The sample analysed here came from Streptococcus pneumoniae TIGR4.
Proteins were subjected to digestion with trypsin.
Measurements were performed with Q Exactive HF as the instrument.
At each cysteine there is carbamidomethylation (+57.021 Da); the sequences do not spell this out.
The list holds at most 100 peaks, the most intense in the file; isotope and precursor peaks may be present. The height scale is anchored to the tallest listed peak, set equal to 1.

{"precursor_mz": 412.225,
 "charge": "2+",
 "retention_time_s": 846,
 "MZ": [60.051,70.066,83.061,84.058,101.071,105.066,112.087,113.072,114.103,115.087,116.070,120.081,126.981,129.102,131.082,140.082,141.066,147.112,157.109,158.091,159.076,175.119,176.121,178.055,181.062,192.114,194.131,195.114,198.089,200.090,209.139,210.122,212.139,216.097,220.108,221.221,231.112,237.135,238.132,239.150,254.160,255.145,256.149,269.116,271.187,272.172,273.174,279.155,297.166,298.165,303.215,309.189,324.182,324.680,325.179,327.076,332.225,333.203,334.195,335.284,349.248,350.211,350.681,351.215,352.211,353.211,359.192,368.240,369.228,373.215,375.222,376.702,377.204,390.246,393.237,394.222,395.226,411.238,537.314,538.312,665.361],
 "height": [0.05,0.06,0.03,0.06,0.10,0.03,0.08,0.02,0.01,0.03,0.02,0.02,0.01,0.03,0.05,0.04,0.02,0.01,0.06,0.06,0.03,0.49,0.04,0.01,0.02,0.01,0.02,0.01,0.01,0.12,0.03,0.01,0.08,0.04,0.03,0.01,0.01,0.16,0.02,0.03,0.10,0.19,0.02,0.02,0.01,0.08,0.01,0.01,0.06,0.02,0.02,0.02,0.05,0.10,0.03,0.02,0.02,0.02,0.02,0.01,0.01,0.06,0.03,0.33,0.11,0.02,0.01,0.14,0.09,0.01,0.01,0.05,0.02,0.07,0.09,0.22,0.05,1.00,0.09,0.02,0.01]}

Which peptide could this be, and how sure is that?
1) ASQFSKR	99%

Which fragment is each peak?
175.119 → y(1)
303.215 → y(2)
390.246 → y(3)
537.314 → y(4)
376.702 → y(6)^2
159.076 → b(2)
157.109 → y(1)-H2O
158.091 → y(1)-NH3
373.215 → y(3)-NH3
324.182 → y(5)-H2O^2
324.680 → y(5)-NH3^2
141.066 → b(2)-H2O
131.082 → a(2)
101.071 → imm Q
112.087 → imm R-NH3
120.081 → imm F
176.121 → y(1) 13C
325.179 → y(5)-NH3^2 13C
377.204 → y(6)^2 13C
538.312 → y(4) 13C